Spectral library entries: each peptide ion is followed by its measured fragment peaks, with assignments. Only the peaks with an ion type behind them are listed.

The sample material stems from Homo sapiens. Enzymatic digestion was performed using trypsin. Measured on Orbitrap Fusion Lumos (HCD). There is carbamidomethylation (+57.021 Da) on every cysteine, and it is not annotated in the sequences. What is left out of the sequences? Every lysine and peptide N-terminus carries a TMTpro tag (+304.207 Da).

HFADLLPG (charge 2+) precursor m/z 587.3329
110.071	1	Imm-H
120.081	6	Imm-F
173.092	40	y2
286.176	2	y3
305.215	2	whole tag
334.140	2	internal FAD
388.207	100	b4²⁺
414.278	2	a1
442.274	12	b1
444.749	7	b5²⁺
561.347	1	a2
589.342	4	b2
660.379	3	b3
775.406	29	b4
860.495	4	a5
888.490	17	b5
973.578	2	a6
1001.573	5	b6
Probability correct: 99%

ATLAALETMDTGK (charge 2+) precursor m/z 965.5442
305.215	31	whole tag
348.257	21	a1
376.252	76	b1
451.321	50	y1
477.300	58	b2
508.343	41	y2
562.389	20	a3
572.373	17	b3-H2O
590.385	78	b3
609.391	99	y3
661.422	100	b4
704.463	12	a5
724.418	51	y4
732.459	100	b5
845.543	65	b6
855.459	29	y5
956.509	58	y6
974.587	74	b7
1067.540	16	y7-H2O
1075.634	34	b8
1085.550	64	y7
1188.663	12	b9-H2O
1198.634	50	y8
1206.677	11	b9
1269.672	59	y9
1321.703	80	b10
1340.708	43	y10
1422.750	14	b11
1453.791	23	y11
1554.841	36	y12
Probability correct: 99%